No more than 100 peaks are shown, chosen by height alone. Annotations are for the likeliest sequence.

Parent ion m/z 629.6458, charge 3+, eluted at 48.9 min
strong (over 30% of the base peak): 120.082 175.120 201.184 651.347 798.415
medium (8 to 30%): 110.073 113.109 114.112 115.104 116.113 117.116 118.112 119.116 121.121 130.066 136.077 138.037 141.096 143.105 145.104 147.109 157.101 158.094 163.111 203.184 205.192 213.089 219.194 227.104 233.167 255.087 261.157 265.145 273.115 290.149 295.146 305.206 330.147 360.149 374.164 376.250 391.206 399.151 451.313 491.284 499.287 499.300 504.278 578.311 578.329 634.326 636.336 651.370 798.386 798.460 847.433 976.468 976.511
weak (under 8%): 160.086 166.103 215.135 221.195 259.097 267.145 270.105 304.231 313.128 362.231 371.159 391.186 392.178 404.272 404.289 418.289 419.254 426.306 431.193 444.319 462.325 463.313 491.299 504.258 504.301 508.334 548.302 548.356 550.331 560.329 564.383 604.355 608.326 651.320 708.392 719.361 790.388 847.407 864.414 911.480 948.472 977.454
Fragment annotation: 113.11 -> reporter ion, 114.11 -> reporter ion, 115.10 -> reporter ion, 116.11 -> reporter ion, 117.12 -> reporter ion, 118.11 -> reporter ion, 119.12 -> reporter ion, 121.12 -> reporter ion, 158.09 -> y1-NH3, 175.12 -> y1, 273.12 -> y2-NH3, 290.15 -> y2, 374.16 -> y3-NH3, 391.19 -> y3, 391.21 -> y6-NH3(2+), 399.15 -> internal PDGE, 491.30 -> b1, 504.28 -> y4, 550.33 -> a2, 578.33 -> b2, 634.33 -> y5-NH3, 651.35 -> y5, 790.39 -> b4, 798.42 -> y6, 847.43 -> b5, 948.47 -> a6, 976.47 -> b6
Candidate peptides:
1) (itraq8)-WSPDGELFFITDR [99%]
Elemental formula: C81[13C]7H127N20[15N]O25; Precursor mass error: -19.1 ppm; Backbone bonds with an ion: 11 of 12; Order taken from the database: P3-D4

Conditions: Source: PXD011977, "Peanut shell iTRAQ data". Sample organism: Arachis hypogaea. Proteins were cut into peptides with trypsin. Acquisition was done on TripleTOF 5600.